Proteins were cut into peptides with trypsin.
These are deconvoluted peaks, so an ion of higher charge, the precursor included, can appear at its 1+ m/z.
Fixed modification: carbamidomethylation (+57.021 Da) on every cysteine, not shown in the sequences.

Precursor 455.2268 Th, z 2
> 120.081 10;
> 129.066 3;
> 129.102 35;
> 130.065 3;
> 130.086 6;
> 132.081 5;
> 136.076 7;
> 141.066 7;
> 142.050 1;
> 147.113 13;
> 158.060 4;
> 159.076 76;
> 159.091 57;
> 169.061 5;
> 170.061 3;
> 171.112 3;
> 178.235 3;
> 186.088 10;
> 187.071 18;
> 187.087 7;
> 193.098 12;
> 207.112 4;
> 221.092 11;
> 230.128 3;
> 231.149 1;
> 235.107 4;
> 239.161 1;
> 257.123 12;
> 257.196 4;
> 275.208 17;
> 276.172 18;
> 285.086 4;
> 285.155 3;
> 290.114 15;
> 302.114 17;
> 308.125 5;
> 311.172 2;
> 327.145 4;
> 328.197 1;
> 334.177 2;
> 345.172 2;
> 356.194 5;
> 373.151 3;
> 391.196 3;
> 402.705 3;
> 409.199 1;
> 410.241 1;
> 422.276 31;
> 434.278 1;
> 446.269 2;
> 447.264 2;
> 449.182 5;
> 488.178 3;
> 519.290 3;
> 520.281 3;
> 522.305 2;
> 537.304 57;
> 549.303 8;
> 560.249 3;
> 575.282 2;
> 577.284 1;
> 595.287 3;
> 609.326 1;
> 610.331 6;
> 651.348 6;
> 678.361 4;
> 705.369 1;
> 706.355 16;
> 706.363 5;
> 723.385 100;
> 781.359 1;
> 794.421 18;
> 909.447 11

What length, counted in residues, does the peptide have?
Length: 7 residues.

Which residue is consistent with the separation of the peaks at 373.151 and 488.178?
The gap amounts to 115.027; the matching residue is aspartate (D) at residue mass 115.027.

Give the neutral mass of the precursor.
By the relation M = (m/z − 1.00728) × 2, M is 908.439 Da.

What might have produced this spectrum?
* DAWDFKK [very high, 99%]

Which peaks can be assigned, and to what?
147.113 y1, 275.208 y2, 422.276 y3, 537.304 y4, 723.385 y5, 794.421 y6, 187.071 b2, 373.151 b3, 488.178 b4, 129.102 y1-H2O, 130.086 y1-NH3, 257.196 y2-H2O, 519.290 y4-H2O, 520.281 y4-NH3, 705.369 y5-H2O, 706.355 y5-NH3, 169.061 b2-H2O, 159.076 a2, 909.447 parent, 276.172 internal FK, 302.114 internal WD, 391.196 internal DFK, 449.182 internal WDF, 120.081 imm(F), 159.091 imm(W)

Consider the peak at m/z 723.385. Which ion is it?
The annotation at m/z 723.385 is y5, which stands for the last 5 residues (WDFKK), charge 1+.

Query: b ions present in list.
b2, b3 and b4.

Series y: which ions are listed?
y1, y2, y3, y4, y5 and y6.

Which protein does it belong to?
Nucleolar protein 16 (LOC126912906, A0A2H1V7Q5, Spodoptera frugiperda), residues 38 to 44 (other genes whose proteins hold it: 1).